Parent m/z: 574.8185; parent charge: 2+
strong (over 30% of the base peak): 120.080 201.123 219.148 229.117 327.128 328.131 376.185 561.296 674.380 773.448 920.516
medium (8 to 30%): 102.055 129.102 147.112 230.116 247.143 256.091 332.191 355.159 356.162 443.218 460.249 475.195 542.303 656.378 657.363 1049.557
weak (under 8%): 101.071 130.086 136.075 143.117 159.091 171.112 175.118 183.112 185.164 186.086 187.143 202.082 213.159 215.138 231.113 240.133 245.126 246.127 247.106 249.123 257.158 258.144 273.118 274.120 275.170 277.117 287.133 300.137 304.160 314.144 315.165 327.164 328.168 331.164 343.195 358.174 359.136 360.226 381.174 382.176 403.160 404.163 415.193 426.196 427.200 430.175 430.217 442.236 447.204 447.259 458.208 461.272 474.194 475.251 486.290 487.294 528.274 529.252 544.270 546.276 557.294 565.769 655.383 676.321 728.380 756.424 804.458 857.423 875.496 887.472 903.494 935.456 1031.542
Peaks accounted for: Q immonium (101.071) | E immonium (102.055) | F immonium (120.080) | y1-H2O (129.102) | y1-NH3 (130.086) | y1 (147.112) | int. VI-CO (185.164) | int. QG (186.086) | int. IT-CO (187.143) | a2 (201.123) | int. VI (213.159) | int. IT (215.138) | int. FV-CO (219.148) | b2 (229.117) | int. FV (247.143) | int. EF-CO (249.123) | y2-H2O (257.158) | y2-NH3 (258.144) | y2 (275.170) | int. EF (277.117) | int. TQG (287.133) | int. QGQ (314.144) | y3-NH3 (315.165) | y3 (332.191) | int. ITQ (343.195) | b3-H2O (358.174) | int. FVI (360.226) | b3 (376.185) | int. TQGQ (415.193) | y4-H2O (442.236) | y4-NH3 (443.218) | a4 (447.259) | y4 (460.249) | int. FVIT (461.272) | b4 (475.251) | y5-NH3 (544.270) | y5 (561.296) | y6 (674.380) | y7-NH3 (756.424) | y7 (773.448) | y8-NH3 (903.494) | y8 (920.516) | y9-H2O (1031.542) | y9 (1049.557)
Candidate: VEFVITQGQK
Conf.: almost certain
PTMs: none | Chemical formula: C52H85N13O16 | Explained intensity: 70% | Backbone bonds with an ion: 9 of 9 | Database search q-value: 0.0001 | Organism: Vibrio cholerae | Precursor neutral mass: 1147.622 Da | Order not shown by the fragments: none

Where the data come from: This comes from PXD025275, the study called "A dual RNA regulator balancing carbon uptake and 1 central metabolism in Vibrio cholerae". In terms of species, the sample is from Vibrio cholerae O1 biovar El Tor str. N16961. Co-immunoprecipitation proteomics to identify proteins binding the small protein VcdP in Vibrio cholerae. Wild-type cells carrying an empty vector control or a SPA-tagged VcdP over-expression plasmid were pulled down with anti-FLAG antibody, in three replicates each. Conditions of this sample: material: cell lysate immunoprecipitate; genotype: wild type with SPA-tagged vcdP over-expression plasmid; treatment: anti-FLAG pull-down; medium: LB; time: mid-log phase. Enzymatic digestion was performed using trypsin. Instrument: Q Exactive Plus (fragmentation by HCD).